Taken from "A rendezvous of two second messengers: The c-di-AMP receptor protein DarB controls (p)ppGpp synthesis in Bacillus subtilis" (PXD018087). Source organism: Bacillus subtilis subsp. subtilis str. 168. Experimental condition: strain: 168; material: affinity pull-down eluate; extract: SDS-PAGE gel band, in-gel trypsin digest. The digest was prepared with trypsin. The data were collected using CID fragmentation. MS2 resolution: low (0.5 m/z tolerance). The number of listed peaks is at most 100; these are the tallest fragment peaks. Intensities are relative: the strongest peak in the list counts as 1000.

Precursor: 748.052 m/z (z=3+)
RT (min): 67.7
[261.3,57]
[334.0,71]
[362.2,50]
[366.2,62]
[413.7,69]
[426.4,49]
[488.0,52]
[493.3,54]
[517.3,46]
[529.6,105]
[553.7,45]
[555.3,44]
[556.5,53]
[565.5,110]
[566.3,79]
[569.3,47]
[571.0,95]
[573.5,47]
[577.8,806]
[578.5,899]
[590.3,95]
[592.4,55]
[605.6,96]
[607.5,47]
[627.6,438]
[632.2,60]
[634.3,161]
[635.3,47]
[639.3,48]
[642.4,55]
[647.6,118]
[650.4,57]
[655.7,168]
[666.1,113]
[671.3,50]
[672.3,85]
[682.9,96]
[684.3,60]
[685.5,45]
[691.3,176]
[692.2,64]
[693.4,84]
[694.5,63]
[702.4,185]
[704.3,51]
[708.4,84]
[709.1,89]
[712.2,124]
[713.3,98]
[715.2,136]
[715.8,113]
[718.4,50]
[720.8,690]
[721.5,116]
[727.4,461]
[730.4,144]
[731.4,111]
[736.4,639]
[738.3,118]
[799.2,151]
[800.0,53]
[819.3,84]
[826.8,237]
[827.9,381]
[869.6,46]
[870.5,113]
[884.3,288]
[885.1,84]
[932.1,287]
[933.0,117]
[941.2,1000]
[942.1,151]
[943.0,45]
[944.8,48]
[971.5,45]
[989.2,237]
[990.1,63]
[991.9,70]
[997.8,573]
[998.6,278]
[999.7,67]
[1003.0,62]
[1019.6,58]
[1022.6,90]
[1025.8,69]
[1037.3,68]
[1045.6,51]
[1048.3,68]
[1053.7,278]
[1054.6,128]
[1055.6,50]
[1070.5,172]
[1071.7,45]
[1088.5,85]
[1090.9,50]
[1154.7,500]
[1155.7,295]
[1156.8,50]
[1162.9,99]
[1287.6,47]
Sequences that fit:
  M(ox)TINNGTLQVPGANIHYQVR (0.99)
Mods: oxidation on M1
Molecular formula: C96H156N30O30S
Monoisotopic mass: 2241.1324 Da
Species: Bacillus subtilis
Measured neutral mass: 2241.134 Da
Explained peaks: y4 565.5, y5 702.4, y9 2+ 529.6, y10 1154.7, y10 2+ 577.8, y11 2+ 627.6, y12 2+ 691.3, y16 2+ 884.3, y17 2+ 941.2, y18 2+ 997.8, y19 2+ 1048.3, b3 362.2, b5 590.3, b10 1088.5, b7-H2O 730.4, b9-H2O 971.5, y10 iso1 1155.7